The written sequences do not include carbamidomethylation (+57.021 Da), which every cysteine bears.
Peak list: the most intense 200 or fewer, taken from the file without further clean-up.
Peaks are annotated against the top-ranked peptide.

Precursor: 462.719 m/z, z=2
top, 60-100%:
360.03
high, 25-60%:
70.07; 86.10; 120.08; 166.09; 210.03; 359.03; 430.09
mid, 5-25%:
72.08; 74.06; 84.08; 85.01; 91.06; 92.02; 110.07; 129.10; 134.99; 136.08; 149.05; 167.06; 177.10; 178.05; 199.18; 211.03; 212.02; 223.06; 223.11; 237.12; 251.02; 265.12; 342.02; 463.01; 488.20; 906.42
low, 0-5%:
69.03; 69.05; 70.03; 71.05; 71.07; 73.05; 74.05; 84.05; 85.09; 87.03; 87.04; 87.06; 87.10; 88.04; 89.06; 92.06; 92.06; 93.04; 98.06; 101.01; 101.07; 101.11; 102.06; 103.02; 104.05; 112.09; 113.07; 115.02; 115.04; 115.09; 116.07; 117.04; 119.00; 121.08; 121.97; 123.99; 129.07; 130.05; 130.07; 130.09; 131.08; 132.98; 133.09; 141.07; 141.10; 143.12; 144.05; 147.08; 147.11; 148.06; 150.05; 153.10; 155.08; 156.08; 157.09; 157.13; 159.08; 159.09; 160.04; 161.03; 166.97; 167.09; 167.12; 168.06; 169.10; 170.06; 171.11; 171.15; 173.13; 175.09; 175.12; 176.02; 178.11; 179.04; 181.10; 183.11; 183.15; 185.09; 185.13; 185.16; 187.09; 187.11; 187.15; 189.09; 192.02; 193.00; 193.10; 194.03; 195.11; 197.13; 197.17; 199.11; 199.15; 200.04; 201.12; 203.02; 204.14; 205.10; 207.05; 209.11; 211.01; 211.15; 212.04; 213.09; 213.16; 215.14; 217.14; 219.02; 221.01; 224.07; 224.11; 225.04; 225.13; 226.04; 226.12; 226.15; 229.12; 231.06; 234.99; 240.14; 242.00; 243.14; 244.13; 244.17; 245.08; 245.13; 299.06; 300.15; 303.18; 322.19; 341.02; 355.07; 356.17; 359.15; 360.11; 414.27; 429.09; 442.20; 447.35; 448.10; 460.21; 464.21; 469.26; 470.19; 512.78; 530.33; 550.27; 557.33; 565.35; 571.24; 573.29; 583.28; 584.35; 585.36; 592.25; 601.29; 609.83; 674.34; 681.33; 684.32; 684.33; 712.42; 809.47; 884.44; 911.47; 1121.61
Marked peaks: y1 +F 166.09, y2 +G 223.11, b2 +KD 244.13, b3 +D 359.15, b4 +E 488.20, b5 +L 601.29, y2-H2O 205.10, b2-H2O 226.12, b4-H2O 470.19, b5-H2O 583.28, b6-H2O 684.32, a1 101.11, a4 460.21, a5 573.29, internal DDE 360.11, imm. T 74.06, imm. E-H2O 84.05, imm. K-NH3 84.08, imm. L/I 86.10, imm. D 88.04, imm. E 102.06, imm. F 120.08, imm. K-NH3 isotope 85.09, imm. F isotope 121.08, y1 isotope 167.09, y2 isotope 224.11, b2 isotope 245.13
Proposed peptides:
* KDDELTGF (0.85)
* none of these (0.15)
Elemental formula: C40H61N9O16
Share of listed intensity explained: 26%
Bond coverage: 6 of 7
Protein's organism: Homo sapiens
Specificity: one end was not made by the enzyme
Order not fixed by the main ion series: K1-D2

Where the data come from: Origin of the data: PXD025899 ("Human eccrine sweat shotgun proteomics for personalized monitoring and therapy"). This one is from Homo sapiens. Sample conditions: material: eccrine sweat; clinical group: healthy. Enzymatic digestion was performed using trypsin. The measurements were made on Q Exactive Plus. Fragment m/z values are singly charged equivalents where a charge could be assigned, and as recorded otherwise.